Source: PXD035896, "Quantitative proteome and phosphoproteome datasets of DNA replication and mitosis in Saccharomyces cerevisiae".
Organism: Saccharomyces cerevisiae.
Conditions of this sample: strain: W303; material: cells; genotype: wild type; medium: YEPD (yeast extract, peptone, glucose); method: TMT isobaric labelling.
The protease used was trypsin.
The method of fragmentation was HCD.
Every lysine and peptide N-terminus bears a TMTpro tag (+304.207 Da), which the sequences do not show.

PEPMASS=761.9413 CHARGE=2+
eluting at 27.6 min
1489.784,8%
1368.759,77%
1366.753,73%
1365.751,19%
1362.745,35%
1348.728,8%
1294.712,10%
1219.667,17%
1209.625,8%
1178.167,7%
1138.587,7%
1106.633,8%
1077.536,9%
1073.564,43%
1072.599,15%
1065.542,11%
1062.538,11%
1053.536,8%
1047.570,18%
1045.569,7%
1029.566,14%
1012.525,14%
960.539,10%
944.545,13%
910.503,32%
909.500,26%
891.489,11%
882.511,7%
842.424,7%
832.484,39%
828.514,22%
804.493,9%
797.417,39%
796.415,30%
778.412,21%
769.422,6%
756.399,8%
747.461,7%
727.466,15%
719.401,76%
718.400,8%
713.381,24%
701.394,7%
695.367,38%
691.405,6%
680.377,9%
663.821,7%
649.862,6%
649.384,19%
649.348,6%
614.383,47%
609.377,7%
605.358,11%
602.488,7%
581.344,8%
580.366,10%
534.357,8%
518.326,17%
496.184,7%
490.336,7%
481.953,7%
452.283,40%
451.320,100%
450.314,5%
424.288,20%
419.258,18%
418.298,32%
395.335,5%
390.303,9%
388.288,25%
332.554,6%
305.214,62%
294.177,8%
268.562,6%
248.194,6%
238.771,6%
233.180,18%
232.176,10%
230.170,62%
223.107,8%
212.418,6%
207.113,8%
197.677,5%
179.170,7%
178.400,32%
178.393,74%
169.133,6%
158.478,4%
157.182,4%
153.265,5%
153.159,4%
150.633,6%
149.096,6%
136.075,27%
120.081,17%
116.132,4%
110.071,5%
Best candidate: FQDTLYK (confidence 0.95)
Modified residues: only the fixed ones; Formula: C59[13C]14H113N11[15N]4O19; Monoisotopic mass: 1521.8688 Da; Mass error: -0.5 ppm; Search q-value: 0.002; Protein: Cytochrome b-c1 complex subunit 10, mitochondrial (QCR10, P37299); Location: 51-57; Neutral mass: 1521.868 Da
Peak identities: y1 = 451.320; y2 = 614.383; y3 = 727.466; y4 = 828.514; b1 = 452.283; b3 = 695.367; b4 = 796.415; b5 = 909.500; b4-H2O = 778.412; b5-H2O = 891.489; a1 = 424.288; imm(F) = 120.081; imm(Y) = 136.075; whole tag = 305.214